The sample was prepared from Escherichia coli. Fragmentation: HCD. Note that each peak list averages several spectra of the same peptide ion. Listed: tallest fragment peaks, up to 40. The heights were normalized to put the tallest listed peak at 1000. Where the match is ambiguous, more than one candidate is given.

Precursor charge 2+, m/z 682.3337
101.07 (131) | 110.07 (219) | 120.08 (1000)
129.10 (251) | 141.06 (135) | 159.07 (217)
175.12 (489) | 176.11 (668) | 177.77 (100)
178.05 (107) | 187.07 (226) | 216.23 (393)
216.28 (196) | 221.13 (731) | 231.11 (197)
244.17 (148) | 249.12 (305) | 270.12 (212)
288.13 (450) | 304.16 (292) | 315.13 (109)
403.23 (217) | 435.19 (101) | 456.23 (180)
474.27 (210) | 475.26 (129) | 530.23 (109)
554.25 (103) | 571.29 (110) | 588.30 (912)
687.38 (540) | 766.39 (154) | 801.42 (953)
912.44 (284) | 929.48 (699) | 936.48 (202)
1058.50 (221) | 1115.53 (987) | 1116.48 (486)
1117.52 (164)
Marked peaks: 101.07 imm(Q); 120.08 imm(F); 141.06 internal TG-H2O; 159.07 internal TG; 175.12 y1; 187.07 internal GE; 221.13 a2; 231.11 b2-H2O; 249.12 b2; 288.13 b3-H2O; 304.16 y2; 315.13 internal GEQ; 403.23 y3; 435.19 b4; 456.23 y8-H2O(2+); 474.27 y4; 571.29 y5-NH3; 588.30 y5; 687.38 y6; 801.42 y7; 912.44 y8-NH3; 929.48 y8; 1058.50 y9; 1115.53 y10
Call: FTGEQNVNAVER - almost certain
Modified residues: none
Formula: C57H90N18O21
Intensity explained: 73%
Backbone bonds with an ion: 10 of 11
Protein match: Protein Syd (syd, P0A8U0)
Residues the ladder does not order: F1-T2